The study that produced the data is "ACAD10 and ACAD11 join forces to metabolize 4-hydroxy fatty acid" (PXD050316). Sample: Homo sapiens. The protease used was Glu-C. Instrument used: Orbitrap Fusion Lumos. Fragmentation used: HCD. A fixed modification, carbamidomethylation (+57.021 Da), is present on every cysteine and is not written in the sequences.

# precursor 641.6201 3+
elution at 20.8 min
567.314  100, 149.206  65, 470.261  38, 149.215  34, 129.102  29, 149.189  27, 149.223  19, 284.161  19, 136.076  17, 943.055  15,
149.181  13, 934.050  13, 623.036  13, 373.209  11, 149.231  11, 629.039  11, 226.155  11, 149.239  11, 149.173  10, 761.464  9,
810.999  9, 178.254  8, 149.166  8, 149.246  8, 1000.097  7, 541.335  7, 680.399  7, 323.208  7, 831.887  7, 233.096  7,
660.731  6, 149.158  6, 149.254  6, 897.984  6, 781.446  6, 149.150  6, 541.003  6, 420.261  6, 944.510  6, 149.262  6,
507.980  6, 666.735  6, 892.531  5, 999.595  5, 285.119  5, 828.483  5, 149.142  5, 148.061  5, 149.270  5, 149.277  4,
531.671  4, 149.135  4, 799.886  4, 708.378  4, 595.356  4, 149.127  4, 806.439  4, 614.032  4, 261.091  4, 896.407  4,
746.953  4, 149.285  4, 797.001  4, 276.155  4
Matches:
  MEDLM(+15.99)SSKDDVGKSVHE 90%
Modifications: oxidation on M5
Formula: C77H127N21O32S2
Monoisotopic mass: 1921.8397 Da
Matched intensity: 5%
Bonds covered: 4 of 16
Species: Homo sapiens
Assigned peaks: y1 (148.061) | a2 (233.096) | b2 (261.091) | y2 (285.119) | y15-CH4SO²⁺ (799.886) | y15²⁺ (831.887) | y16²⁺ (896.407)